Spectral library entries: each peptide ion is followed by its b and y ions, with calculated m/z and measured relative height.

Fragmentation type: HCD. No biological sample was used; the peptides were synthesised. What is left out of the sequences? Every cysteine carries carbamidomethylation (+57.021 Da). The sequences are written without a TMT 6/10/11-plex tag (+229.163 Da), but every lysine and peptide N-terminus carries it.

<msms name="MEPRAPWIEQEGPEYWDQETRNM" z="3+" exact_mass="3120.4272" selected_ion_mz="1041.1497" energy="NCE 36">
<productMz>264.101 361.211 372.207 407.726 420.202 447.193 456.252 490.253 521.250 549.292 605.834 650.293 670.355 734.384 743.407 778.351 798.906 814.444 827.416 875.943 893.378 940.464 1021.996 1079.458 1097.576 1115.035 1172.549 1210.660 1236.578 1242.521 1301.099 1316.598 1339.703 1371.563 1467.762 1468.616 1525.638</productMz>
<I>0.071 0.314 0.343 0.071 0.086 0.029 0.029 0.914 0.557 0.200 0.200 0.100 0.614 0.414 0.071 1.000 0.529 0.057 0.343 0.043 0.271 0.386 0.129 0.214 0.057 0.029 0.171 0.043 0.029 0.171 0.029 0.186 0.057 0.029 0.014 0.057 0.114</I>
<annotation>"y2+" "b1+" "b4++" "b5++" "y3+" "y7++" "b6++" "b2+" "y4+" "b7++" "b8++" "y5+" "b9++" "b10++" "b4+" "y6+" "b11++" "b5+" "b12++" "b13++" "y7+" "b14++" "b15++" "y8+" "b7+" "b16++" "b17++" "b8+" "b18++" "y9+" "b19++" "y21++" "b9+" "y10+" "b10+" "y11+" "y12+"</annotation>
</msms>

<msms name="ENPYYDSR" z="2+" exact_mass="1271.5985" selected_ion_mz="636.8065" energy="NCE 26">
<productMz>175.119 262.151 359.213 473.256 733.372 800.357 896.435 914.400 1011.462 1098.494</productMz>
<I>0.030 1.000 0.050 0.060 0.030 0.040 0.030 0.050 0.910 0.020</I>
<annotation>"y1+" "y2+" "b1+" "b2+" "b4+" "y6+" "b5+" "y7+" "b6+" "b7+"</annotation>
</msms>

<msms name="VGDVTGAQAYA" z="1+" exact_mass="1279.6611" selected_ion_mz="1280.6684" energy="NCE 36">
<productMz>329.239 386.260 501.287 600.355 701.403 758.425 829.462 957.520 1028.557 1191.621</productMz>
<I>0.160 0.060 1.000 0.180 0.140 0.240 0.200 0.230 0.080 0.020</I>
<annotation>"b1+" "b2+" "b3+" "b4+" "b5+" "b6+" "b7+" "b8+" "b9+" "b10+"</annotation>
</msms>

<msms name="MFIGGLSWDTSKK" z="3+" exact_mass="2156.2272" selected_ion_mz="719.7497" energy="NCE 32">
<productMz>361.211 367.270 376.276 410.786 461.310 508.279 518.824 611.863 621.363 655.379 678.385 711.922 733.534 735.406 740.432 768.943 820.566 825.485 848.490 891.487 899.019 921.613 935.522 1036.640 1121.602 1222.720 1236.628 1309.752 1536.879</productMz>
<I>0.210 0.030 0.100 0.050 1.000 0.170 0.080 0.060 0.160 0.110 0.050 0.030 0.030 0.060 0.070 0.380 0.040 0.210 0.080 0.090 0.350 0.050 0.070 0.050 0.020 0.020 0.290 0.030 0.010</I>
<annotation>"b1+" "y2++" "y1+" "y3++" "y4++" "b2+" "y5++" "y6++" "b3+" "y7++" "b4+" "y8++" "y2+" "b5+" "y9++" "y10++" "y3+" "y11++" "b6+" "b12++" "y12++" "y4+" "b7+" "y5+" "b8+" "y6+" "b9+" "y7+" "y10+"</annotation>
</msms>

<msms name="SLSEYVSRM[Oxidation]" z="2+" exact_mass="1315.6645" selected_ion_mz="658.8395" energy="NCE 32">
<productMz>166.053 317.202 430.286 517.318 576.317 646.361 671.318 800.361 809.424 887.393 908.493 995.525 1000.477</productMz>
<I>0.140 0.270 0.150 0.090 0.710 0.830 0.110 0.060 1.000 0.130 0.790 0.370 0.090</I>
<annotation>"y1+" "b1+" "b2+" "b3+" "b8++" "b4+" "y5+" "y6+" "b5+" "y7+" "b6+" "b7+" "y8+"</annotation>
</msms>

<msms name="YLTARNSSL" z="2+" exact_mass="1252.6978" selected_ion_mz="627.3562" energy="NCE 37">
<productMz>132.102 219.134 306.166 393.234 417.755 420.209 474.777 506.318 518.293 561.809 576.310 607.365 647.347 678.402 748.395 834.503 861.479 1035.578</productMz>
<I>0.230 0.490 0.050 1.000 0.770 0.040 0.290 0.630 0.240 0.450 0.100 0.650 0.190 0.510 0.400 0.030 0.510 0.010</I>
<annotation>"y1+" "y2+" "y3+" "b1+" "b5++" "y4+" "b6++" "b2+" "b7++" "b8++" "y5+" "b3+" "y6+" "b4+" "y7+" "b5+" "y8+" "b7+"</annotation>
</msms>

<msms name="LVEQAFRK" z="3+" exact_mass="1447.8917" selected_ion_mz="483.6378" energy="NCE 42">
<productMz>266.692 340.226 343.254 375.745 376.276 439.774 442.323 504.295 537.319 553.830 571.365 679.445 699.424 770.461 878.541 1007.584 1106.652</productMz>
<I>0.030 0.060 0.860 0.050 1.000 0.340 0.810 0.120 0.080 0.270 0.900 0.020 0.450 0.230 0.060 0.050 0.050</I>
<annotation>"y2++" "y3++" "b1+" "y4++" "y1+" "y5++" "b2+" "y6++" "b7++" "y7++" "b3+" "y3+" "b4+" "b5+" "y5+" "y6+" "y7+"</annotation>
</msms>

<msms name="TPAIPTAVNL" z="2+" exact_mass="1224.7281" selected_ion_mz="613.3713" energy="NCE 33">
<productMz>132.102 246.145 331.218 345.213 499.308 612.392 614.351 810.492 881.529 980.598</productMz>
<I>0.010 0.140 0.080 0.020 0.160 1.000 0.040 0.080 0.240 0.110</I>
<annotation>"y1+" "y2+" "b1+" "y3+" "b3+" "b4+" "y6+" "b6+" "b7+" "b8+"</annotation>
</msms>

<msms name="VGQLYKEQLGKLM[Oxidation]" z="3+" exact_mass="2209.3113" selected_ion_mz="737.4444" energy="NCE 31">
<productMz>329.239 574.366 638.887 693.417 702.916 759.458</productMz>
<I>1.000 0.667 1.000 0.667 1.000 0.667</I>
<annotation>"b1+" "b6++" "b7++" "y4+" "b8++" "b9++"</annotation>
</msms>

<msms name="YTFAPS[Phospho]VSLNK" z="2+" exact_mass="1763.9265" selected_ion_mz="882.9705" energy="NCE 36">
<productMz>376.276 393.234 490.319 494.281 603.403 641.350 690.435 712.387 789.503 1053.554</productMz>
<I>0.520 0.460 0.270 0.470 0.180 0.710 0.270 1.000 0.270 0.030</I>
<annotation>"y1+" "b1+" "y2+" "b2+" "y3+" "b3+" "y4+" "b4+" "y5+" "y7+"</annotation>
</msms>

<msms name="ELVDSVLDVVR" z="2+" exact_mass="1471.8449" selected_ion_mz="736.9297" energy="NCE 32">
<productMz>175.119 359.213 373.256 472.297 571.365 686.392 773.424 787.467 872.493 902.494 1001.563 1100.604 1114.647 1199.672 1298.740</productMz>
<I>0.333 0.333 0.833 0.333 0.167 0.833 0.167 0.833 0.333 0.333 0.333 1.000 0.333 0.167 0.167</I>
<annotation>"y1+" "b1+" "y3+" "b2+" "b3+" "b4+" "b5+" "y7+" "b6+" "y8+" "y9+" "b8+" "y10+" "b9+" "b10+"</annotation>
</msms>

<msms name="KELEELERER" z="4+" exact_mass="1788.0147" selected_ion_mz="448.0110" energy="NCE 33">
<productMz>175.119 230.635 294.218 295.156 304.162 351.698 358.739 415.281 416.220 460.263 479.802 480.741 495.961 537.283 538.975 544.324 589.305 600.866 601.804 665.387 702.389</productMz>
<I>0.210 0.190 0.060 0.030 0.080 0.470 0.230 0.260 0.240 0.010 0.560 0.030 0.080 0.130 0.250 1.000 0.020 0.100 0.070 0.080 0.020</I>
<annotation>"y1+" "y3++" "b1++" "y4++" "y2+" "y5++" "b2++" "b3++" "y6++" "y3+" "b4++" "y7++" "b8+++" "y8++" "b9+++" "b5++" "y4+" "b6++" "y9++" "b7++" "y5+"</annotation>
</msms>

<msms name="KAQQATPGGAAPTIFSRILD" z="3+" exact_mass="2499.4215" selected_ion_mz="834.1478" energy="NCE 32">
<productMz>294.218 329.736 393.766 457.795 493.313 531.303 543.837 587.428 603.346 620.874 649.385 658.465 684.904 707.888 720.422 750.414 758.412 786.524 819.472 863.499 876.014 914.582 964.546 985.620 1061.599 1086.667 1132.636 1203.673 1260.695 1317.716 1414.769 1439.837 1515.817</productMz>
<I>0.010 0.020 0.090 0.260 0.500 0.040 1.000 0.030 0.030 0.060 0.100 0.020 0.190 0.120 0.220 0.070 0.020 0.030 0.090 0.030 0.010 0.040 0.030 0.070 0.250 0.140 0.060 0.030 0.030 0.050 0.220 0.020 0.020</I>
<annotation>"b1++" "b2++" "b3++" "b4++" "b5++" "y9++" "b6++" "b1+" "y5+" "b8++" "b9++" "b2+" "b10++" "y14++" "b11++" "y6+" "y15++" "b3+" "b13++" "y7+" "b14++" "b4+" "y8+" "b5+" "y9+" "b6+" "y10+" "y11+" "y12+" "y13+" "y14+" "b11+" "y15+"</annotation>
</msms>